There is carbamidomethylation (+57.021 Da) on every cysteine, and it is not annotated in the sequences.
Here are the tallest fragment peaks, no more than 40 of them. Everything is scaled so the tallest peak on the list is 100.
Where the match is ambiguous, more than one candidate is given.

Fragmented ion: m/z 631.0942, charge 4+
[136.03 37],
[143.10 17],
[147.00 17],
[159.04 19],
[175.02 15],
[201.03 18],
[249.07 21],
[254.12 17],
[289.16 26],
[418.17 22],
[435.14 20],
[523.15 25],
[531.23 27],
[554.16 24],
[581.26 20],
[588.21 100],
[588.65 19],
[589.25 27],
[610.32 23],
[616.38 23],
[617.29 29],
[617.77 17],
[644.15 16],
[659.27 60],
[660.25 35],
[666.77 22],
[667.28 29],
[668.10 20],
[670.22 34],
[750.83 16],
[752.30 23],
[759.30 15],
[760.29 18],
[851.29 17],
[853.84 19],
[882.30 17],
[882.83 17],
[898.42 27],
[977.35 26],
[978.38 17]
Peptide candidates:
1) ASIYLQSPHHVVIVGGGFAGLEAAK 0.99
Mods: none | Formula: C116H181N31O32 | Theoretical neutral mass: 2520.3489 Da | Backbone bonds with an ion: 12 of 24 | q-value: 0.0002 | Source protein: NADH:ubiquinone reductase (non-electrogenic) (Tery_2062, Q113M1) | Residues: 8-32 | Protein's organism: Trichodesmium erythraeum | Residues whose order the peaks leave open: A1-S2, L5-V11, I13-V14, G15-F18
Assignments:
* 588.21 = y(6)
* 659.27 = y(7)
* 136.03 = Y immonium
* 667.28 = b(12)²⁺
* 617.29 = b(11)²⁺
* 531.23 = y(5)
* 289.16 = y(3)
* 977.35 = y(11)
* 418.17 = y(4)
* 435.14 = b(4)
* 159.04 = b(2)
* 201.03 = y(2)-NH3
* 147.00 = y(1)
* 254.12 = b(3)-H2O
* 978.38 = y(11)+i
* 750.83 = y(22)³⁺

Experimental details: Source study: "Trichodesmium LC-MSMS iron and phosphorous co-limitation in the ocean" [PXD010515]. The sample derives from Trichodesmium erythraeum IMS101. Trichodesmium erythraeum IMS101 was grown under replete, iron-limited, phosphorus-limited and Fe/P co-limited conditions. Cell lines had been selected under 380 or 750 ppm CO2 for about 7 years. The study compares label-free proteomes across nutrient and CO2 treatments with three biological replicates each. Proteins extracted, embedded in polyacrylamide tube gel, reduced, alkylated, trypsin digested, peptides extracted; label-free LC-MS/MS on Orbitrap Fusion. Protease: trypsin. Data acquired on Orbitrap Fusion. MS2 resolution: low (0.5 m/z tolerance).